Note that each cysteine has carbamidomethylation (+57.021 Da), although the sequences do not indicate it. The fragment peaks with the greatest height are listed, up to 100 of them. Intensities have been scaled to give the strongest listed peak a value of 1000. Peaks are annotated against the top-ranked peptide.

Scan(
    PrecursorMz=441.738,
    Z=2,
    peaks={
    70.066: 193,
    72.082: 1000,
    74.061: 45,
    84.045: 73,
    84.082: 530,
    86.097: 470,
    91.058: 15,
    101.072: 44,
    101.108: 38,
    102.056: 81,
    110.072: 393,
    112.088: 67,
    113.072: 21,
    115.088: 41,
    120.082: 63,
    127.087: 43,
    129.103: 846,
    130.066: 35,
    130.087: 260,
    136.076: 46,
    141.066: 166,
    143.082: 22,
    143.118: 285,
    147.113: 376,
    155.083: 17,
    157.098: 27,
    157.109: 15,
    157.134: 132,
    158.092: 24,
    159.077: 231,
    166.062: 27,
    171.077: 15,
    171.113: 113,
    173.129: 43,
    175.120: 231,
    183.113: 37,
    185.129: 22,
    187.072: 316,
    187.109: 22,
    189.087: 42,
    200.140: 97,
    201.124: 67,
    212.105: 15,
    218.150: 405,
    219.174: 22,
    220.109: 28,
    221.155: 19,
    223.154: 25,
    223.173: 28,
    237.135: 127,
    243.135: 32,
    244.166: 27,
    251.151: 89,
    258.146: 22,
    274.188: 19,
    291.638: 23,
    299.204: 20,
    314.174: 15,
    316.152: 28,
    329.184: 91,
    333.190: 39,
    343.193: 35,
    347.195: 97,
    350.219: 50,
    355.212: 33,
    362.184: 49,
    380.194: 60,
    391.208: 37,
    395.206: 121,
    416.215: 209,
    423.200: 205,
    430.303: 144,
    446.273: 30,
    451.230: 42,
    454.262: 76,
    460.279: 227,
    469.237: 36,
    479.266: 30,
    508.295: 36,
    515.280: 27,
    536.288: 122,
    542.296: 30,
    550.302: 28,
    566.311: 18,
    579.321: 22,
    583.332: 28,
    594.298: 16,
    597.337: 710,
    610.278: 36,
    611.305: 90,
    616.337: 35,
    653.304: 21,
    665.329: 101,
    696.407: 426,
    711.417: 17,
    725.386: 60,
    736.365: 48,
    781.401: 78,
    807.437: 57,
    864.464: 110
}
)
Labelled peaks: 72.082 (Imm-V), 84.045 (Imm-E-18), 84.082 (Imm-K-17), 86.097 (Imm-L/I), 101.108 (Imm-K), 102.056 (Imm-E), 110.072 (Imm-H), 129.103 (y1-18), 130.087 (y1-17), 147.113 (y1), 159.077 (a2), 187.072 (b2), 200.140 (y2-18), 201.124 (y2-17), 212.105 (b4(2+)), 218.150 (y2), 237.135 (internal-VH), 243.135 (internal-IE), 251.151 (internal-HI), 258.146 (a3), 314.174 (internal-IEA), 329.184 (y3-18), 347.195 (y3), 350.219 (internal-VHI), 362.184 (internal-HIE-18), 380.194 (internal-HIE), 395.206 (a4), 423.200 (b4), 451.230 (internal-HIEA), 460.279 (y4), 479.266 (internal-EVHI), 536.288 (b5), 579.321 (y5-18), 597.337 (y5), 665.329 (b6), 696.407 (y6), 736.365 (b7), 807.437 (y7-18)
ID: GEVHIEAK
Assignment confidence: 0.99
Molecular formula: C38H63N11O13; Explained intensity: 70%; Precursor neutral mass: 881.461 Da; Stretches of unproven order: G1-E2

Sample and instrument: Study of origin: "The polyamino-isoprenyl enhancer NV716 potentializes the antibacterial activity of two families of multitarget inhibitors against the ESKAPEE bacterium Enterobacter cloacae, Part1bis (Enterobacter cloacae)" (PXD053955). The sample derives from Enterobacter cloacae. Sample conditions: strain: ATCC 23355; material: cell lysate; extract: streptavidin enrichment of click-labelled proteins. The proteins underwent trypsin digestion. The experiment used Q Exactive Plus as its mass spectrometer. The peak lists were processed by MaxQuant, which moves fragments of known charge to their 1+ m/z.